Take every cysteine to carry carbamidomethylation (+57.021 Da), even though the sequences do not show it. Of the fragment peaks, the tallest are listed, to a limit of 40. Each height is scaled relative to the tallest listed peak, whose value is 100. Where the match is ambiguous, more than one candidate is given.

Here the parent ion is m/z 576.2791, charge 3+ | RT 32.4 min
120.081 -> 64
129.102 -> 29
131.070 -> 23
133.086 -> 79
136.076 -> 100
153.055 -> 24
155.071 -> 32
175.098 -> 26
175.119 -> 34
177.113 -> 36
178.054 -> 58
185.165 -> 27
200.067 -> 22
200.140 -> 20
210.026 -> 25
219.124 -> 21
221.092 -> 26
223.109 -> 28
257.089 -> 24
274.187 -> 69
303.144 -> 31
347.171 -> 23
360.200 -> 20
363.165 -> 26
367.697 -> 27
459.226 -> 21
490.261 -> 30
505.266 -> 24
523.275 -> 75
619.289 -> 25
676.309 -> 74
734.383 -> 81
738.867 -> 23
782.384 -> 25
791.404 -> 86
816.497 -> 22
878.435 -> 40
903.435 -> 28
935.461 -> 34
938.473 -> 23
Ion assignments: y(1) (175.119); y(2) (274.187); y(4) (490.261); y(6) (734.383); y(6)^2 (367.697); y(7) (791.404); y(8) (878.435); y(9) (935.461); y(9)-H2O^2 (459.226); imm(F) (120.081)
Shortlist:
1. TSVQTTSSGSGPFTDVR [probable]
PTMs: none | Molecular formula: C71H115N21O29 | Monoisotopic mass: 1725.8170 Da | Matched intensity: 32% | Backbone bonds with an ion: 7 of 16 | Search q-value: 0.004 | Source protein: Fibronectin (FN1, P02751) | Observed mass: 1725.815 Da | Cleavage: one end was not made by the enzyme

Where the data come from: The sample analysed here came from Homo sapiens. The study asks whether fibronectin fibril formation starts with an enzyme-dependent step before force transmission, namely fibronectin oxidation by lysyl oxidase family members. Mass spectrometry was used to detect oxidation of lysine residues on fibronectin. Protease: trypsin. Fragmentation = HCD.